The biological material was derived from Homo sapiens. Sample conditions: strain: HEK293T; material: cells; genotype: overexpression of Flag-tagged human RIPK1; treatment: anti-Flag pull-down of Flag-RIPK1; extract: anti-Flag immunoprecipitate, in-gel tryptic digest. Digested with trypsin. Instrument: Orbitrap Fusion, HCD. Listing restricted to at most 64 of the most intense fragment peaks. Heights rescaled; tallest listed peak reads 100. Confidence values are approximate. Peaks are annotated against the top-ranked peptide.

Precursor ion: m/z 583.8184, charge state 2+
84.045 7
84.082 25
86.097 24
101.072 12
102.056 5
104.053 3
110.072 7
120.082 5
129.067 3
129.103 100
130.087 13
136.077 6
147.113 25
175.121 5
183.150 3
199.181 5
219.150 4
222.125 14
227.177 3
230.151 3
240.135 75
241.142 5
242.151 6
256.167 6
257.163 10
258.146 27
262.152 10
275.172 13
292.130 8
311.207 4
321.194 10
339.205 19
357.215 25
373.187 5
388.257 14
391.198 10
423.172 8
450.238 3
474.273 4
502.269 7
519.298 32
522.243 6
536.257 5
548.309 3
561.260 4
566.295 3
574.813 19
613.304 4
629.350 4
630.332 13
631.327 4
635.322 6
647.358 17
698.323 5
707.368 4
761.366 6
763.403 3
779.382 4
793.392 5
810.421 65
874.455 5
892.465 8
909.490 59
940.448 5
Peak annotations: 84.05 imm E-18 | 84.08 imm K-17 | 86.10 imm L/I | 101.07 imm Q | 102.06 a1 | 104.05 imm M | 129.10 y1-18 | 130.09 y1-17 | 136.08 imm Y | 147.11 y1 | 230.15 a2 | 240.14 b2-18 | 242.15 internal LQ | 257.16 y2-18 | 258.15 b2 | 275.17 y2 | 292.13 internal YQ | 339.21 b3-18 | 357.22 b3 | 388.26 y3 | 391.20 internal VYQ | 423.17 internal YQM | 502.27 b4-18 | 519.30 y4 | 522.24 internal VYQM | 536.26 internal YQML | 574.81 p-18^2 | 630.33 b5-18 | 647.36 y5 | 761.37 b6-18 | 779.38 b6 | 793.39 y6-17 | 810.42 y6 | 874.46 b7-18 | 892.47 b7 | 909.49 y7
ID: EKVYQMLQK - 99%
Calculated monoisotopic mass: 1165.6165 Da
Mass error: +4.9 ppm
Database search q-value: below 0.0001
From protein: Receptor-interacting serine/threonine-protein kinase 1 (RIPK1, Q13546)
Location: 626-634
Organism: Homo sapiens
Measured neutral mass: 1165.622 Da
Residues whose order the peaks leave open: E1-K2